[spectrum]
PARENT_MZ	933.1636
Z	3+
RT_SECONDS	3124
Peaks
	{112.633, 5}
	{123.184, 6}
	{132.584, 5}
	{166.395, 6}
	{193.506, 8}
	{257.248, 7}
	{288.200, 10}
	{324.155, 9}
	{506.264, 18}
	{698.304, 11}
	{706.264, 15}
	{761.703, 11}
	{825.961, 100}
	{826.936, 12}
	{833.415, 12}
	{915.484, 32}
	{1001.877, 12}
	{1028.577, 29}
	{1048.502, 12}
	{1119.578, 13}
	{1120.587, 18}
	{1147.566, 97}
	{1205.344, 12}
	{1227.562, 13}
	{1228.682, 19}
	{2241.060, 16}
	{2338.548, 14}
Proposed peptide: RSN[Deamidated]YTPITNVPPEVTVLTNSPVELR
Conf.: moderate, 80%
Not ruled out: RSNYTPITN[Deamidated]VPPEVTVLTNSPVELR, very weak, 5%
Same sequence; the site is what is uncertain.
Source protein: HLA class II histocompatibility antigen, DR alpha chain (HLA-DRA, P01903)
Protein's organism: Homo sapiens
Observed mass: 2796.469 Da
Fragment matches (first sequence):
288.20  y2
915.48  y8
1028.58  y9
1228.68  y11
825.96  y15++
833.42  b7
1048.50  b9
1147.57  b10
1119.58  a10
324.16  int(PPE)

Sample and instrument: The sample derives from Homo sapiens. Enzyme: trypsin. These are HCD spectra.